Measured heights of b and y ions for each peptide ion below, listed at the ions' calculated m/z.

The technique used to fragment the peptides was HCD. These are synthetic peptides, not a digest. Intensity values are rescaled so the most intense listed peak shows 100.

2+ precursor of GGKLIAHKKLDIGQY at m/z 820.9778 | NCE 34
115.050 1 b2
182.081 7 y1
243.145 34 b3
310.140 7 y2
356.229 100 b4
367.161 5 y3
403.256 1 b8++
467.303 5 b9++
469.313 26 b5
480.245 3 y4
523.845 5 b10++
540.350 14 b6
551.306 1 y9++
581.359 21 b11++
637.901 16 b12++
643.367 2 y11++
666.411 6 b13++
677.409 23 b7
699.909 2 y12++
708.356 1 y6
730.441 15 b14++
763.956 1 y13++
792.467 4 y14++
805.504 14 b8
836.451 14 y7
933.599 5 b9
964.546 12 y8
1046.683 5 b10
1101.605 14 y9
1161.710 14 b11
1172.642 15 y10
1274.794 6 b12
1285.726 8 y11
1331.816 6 b13
1398.810 3 y12

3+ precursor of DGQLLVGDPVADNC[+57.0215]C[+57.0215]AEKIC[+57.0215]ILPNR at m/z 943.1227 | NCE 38
173.056 28 b2
175.119 31 y1
289.162 8 y2
301.114 100 b3
386.215 67 y3
414.198 46 b4
499.299 39 y4
527.282 8 b5
612.383 9 y5
772.413 37 y6
824.392 5 y13++
885.497 23 y7
1013.592 12 y8
1142.635 12 y9
1213.672 13 y10
1373.703 13 y11
1533.733 7 y12
1647.776 6 y13
1762.803 7 y14

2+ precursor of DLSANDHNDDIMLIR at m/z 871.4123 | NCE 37
175.119 100 y1
229.118 37 b2
288.203 12 y2
316.150 10 b3
401.287 12 y3
563.787 13 y9++
645.412 40 y5
760.439 29 y6
875.466 41 y7
989.508 68 y8
1126.567 42 y9
1241.594 13 y10

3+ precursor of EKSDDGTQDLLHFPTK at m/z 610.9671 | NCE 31
147.113 42 y1
173.092 7 b3++
248.160 15 y2
258.145 13 b2
315.174 26 y5++
345.177 5 b3
345.213 80 y3
371.716 11 y6++
428.258 15 y7++
485.771 6 y8++
488.696 9 b9++
492.282 56 y4
549.801 11 y9++
575.231 4 b5
600.325 12 y10++
628.835 38 y11++
629.341 84 y5
670.310 9 b12++
686.349 22 y12++
733.300 5 b7
742.425 43 y6
743.844 34 b13++
743.862 34 y13++
787.378 100 y14++
792.370 5 b14++
842.894 8 b15++
851.426 7 y15++
855.509 19 y7
970.536 24 y8
976.385 14 b9
1089.469 5 b10
1098.594 11 y9
1199.642 4 y10
1202.554 5 b11

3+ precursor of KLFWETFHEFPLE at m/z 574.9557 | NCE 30
148.060 61 y1
242.186 2 b2
261.145 4 y2
288.171 1 b4++
358.197 3 y3
389.255 2 b3
545.279 8 b8++
575.334 4 b4
609.801 51 b9++
667.806 1 y10++
683.335 100 b10++
704.377 2 b5
731.861 31 b11++
788.403 14 b12++
805.424 1 b6
952.493 2 b7
1089.552 1 b8
1218.594 2 b9
1334.605 1 y10
1365.663 3 b10

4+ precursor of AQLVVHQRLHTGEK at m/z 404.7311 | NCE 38
147.113 74 y1
200.103 52 b2
276.155 14 y2
313.187 5 b3
333.177 43 y3
369.200 31 y9+++
402.223 11 y10+++
434.225 69 y4
484.767 25 y8++
553.297 100 y9++
571.283 19 y5
602.831 47 y10++
642.370 5 b11++
652.365 15 y11++
684.367 8 y6
968.527 30 y8
1105.586 8 y9

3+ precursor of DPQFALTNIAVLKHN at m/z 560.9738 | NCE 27
133.061 9 y1
213.087 23 b2
256.153 2 y4++
270.120 29 y2
305.687 8 y5++
341.146 29 b3
341.206 17 y6++
397.748 9 y7++
398.215 14 y3
454.769 11 y8++
488.214 21 b4
505.293 39 y9++
511.299 32 y4
559.251 18 b5
561.835 44 y10++
597.354 81 y11++
610.367 47 y5
670.888 100 y12++
672.335 16 b6
681.404 67 y6
734.917 28 y13++
773.383 9 b7
774.930 1 b14++
783.444 1 y14++
794.488 8 y7
887.426 19 b8
908.531 7 y8
1000.510 5 b9
1009.579 5 y9
1071.547 3 b10
1122.663 1 y10
1193.700 1 y11

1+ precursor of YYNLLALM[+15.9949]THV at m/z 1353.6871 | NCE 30
255.145 100 y2
356.193 52 y3
441.177 83 b3
503.228 88 y4
554.261 62 b4
616.312 94 y5
687.349 73 y6
738.382 57 b6

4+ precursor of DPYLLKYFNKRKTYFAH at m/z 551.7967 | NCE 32
156.077 77 y1
213.087 21 b2
227.114 10 y2
376.150 23 b3
388.881 1 y9+++
437.903 4 y10+++
461.748 2 y7++
489.234 8 b4
492.258 13 y11+++
525.796 8 y8++
534.956 24 y12+++
572.651 56 y13+++
582.817 14 y9++
602.318 4 b5
610.346 71 y14+++
638.293 1 y5
656.352 22 y10++
660.024 1 b15+++
664.700 100 y15+++
683.703 2 b16+++
697.051 12 y16+++
737.883 48 y11++
766.388 1 y6
801.931 26 y12++
858.473 18 y13++
915.015 3 y14++
996.546 1 y15++

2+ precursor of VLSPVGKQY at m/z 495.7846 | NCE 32
182.081 37 y1
213.160 100 b2
300.192 26 b3
310.140 19 y2
346.192 84 y6++
389.708 15 y7++
438.235 12 y3
495.256 68 y4
594.325 30 y5
691.377 74 y6
778.409 71 y7
891.493 5 y8

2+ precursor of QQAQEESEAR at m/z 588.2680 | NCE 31
175.119 10 y1
246.156 34 y2
257.124 15 b2
328.162 17 b3
462.231 41 y4
591.273 49 y5
720.316 78 y6
848.374 38 y7
919.412 100 y8

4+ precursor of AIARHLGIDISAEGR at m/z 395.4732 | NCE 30
175.119 15 y1
185.128 5 b2
216.614 1 y4++
232.140 31 y2
260.130 1 y5++
275.166 3 b5++
331.708 5 b6++
360.219 18 b7++
361.183 38 y3
412.267 4 b4
416.761 8 b8++
432.220 41 y4
474.275 100 b9++
519.252 21 y5
530.817 3 b10++
549.326 13 b5
574.333 4 b11++
662.410 6 b6
719.431 9 b7
832.515 1 b8
947.542 13 b9

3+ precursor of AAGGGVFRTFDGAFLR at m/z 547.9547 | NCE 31
143.081 20 b2
175.119 4 y1
200.103 3 b3
218.139 1 y3++
257.124 1 b4
288.203 1 y2
314.146 1 b5
413.214 1 b6
413.216 1 y7++
435.271 2 y3
506.309 1 y4
541.791 2 y9++
563.330 12 y5
615.325 16 y10++
664.859 4 y11++
678.357 4 y6
693.370 10 y12++
721.881 15 y13++
750.391 100 y14++
785.910 12 y15++
817.432 1 b9
825.425 1 y7
926.473 1 y8